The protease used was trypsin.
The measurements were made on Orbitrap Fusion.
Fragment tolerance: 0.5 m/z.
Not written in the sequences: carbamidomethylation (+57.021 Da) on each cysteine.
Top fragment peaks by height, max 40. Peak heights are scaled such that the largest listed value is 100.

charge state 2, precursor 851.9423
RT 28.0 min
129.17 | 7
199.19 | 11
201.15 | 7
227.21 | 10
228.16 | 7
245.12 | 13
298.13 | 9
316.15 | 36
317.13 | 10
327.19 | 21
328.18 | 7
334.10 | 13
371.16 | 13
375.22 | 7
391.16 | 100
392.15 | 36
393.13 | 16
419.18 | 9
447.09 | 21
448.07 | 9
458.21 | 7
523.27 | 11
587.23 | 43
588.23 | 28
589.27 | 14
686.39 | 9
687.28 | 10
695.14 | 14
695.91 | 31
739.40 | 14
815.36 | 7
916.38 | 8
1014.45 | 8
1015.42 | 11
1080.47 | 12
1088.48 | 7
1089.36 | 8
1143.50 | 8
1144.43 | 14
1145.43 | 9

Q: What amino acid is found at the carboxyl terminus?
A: K = lysine.

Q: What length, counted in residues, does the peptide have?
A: 15 residues.

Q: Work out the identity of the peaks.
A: 391.16 (y3 +PM(+15.99)K), 587.23 (y5 +PV), 686.39 (y6 +V), 1014.45 (y9 +SLQ), 1143.50 (y10 +E), 201.15 (b2 +IS), 316.15 (b3 +D), 447.09 (b4 +M), 129.17 (y1-H2O), 298.13 (b3-H2O), 419.18 (a4), 1088.48 (a10), 392.15 (y3 isotope), 448.07 (b4 isotope)

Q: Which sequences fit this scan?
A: ISDMIESLQVPVPM(+15.99)K
Estimated confidence: very strong
Other contenders: n/a